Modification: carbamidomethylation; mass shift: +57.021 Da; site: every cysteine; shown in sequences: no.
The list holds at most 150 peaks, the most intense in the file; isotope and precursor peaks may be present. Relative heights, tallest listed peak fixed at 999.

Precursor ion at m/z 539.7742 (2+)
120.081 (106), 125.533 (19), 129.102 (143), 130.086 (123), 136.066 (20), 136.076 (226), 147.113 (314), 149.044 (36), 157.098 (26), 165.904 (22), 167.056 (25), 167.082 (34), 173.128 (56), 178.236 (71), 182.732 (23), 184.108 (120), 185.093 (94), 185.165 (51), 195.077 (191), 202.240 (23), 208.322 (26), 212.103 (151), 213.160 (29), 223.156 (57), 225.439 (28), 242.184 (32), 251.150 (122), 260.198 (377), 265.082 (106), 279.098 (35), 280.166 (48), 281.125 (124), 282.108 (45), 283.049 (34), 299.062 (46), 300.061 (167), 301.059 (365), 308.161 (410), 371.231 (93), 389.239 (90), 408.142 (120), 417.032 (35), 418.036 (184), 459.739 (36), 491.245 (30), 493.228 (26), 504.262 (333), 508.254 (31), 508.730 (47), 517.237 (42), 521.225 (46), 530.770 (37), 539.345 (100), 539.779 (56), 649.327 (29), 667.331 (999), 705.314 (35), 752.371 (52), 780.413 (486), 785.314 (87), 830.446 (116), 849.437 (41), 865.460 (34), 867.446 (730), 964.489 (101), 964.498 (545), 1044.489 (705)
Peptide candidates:
* NPSLYDEIK [confident]
Modified residues: none; Theoretical neutral mass: 1077.5342 Da; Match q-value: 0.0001; Observed mass: 1077.534 Da
Fragment assignments:
  667.331 y5
  867.446 y7
  964.498 y8
  780.413 y6
  260.198 y2
  504.262 y4
  147.113 y1
  136.076 imm(Y)
  195.077 b2-NH3
  212.103 b2
  129.102 y1-H2O
  281.125 b3-H2O
  130.086 y1-NH3
  184.108 a2
  408.142 int. YDE
  185.093 int. PS
  371.231 y3-H2O
  389.239 y3
  521.225 int. LYDE
  282.108 b3-NH3
  849.437 y7-H2O
  530.770 p-H2O^2
  705.314 int. PSLYDE
  279.098 int. YD
  167.082 int. PS-H2O
  649.327 y5-H2O
  157.098 int. PS-CO

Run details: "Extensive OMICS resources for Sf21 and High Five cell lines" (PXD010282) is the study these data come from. Species listed for the study: Spodoptera frugiperda and Trichoplusia ni. Experimental condition: strain: High Five; material: cells; extract: tryptic peptides, high pH reversed-phase prefractionated; method: MaxQuant Andromeda peak list, HCD FTMS. The proteins had been digested by trypsin. These are deconvoluted peaks, so an ion of higher charge, the precursor included, can appear at its 1+ m/z.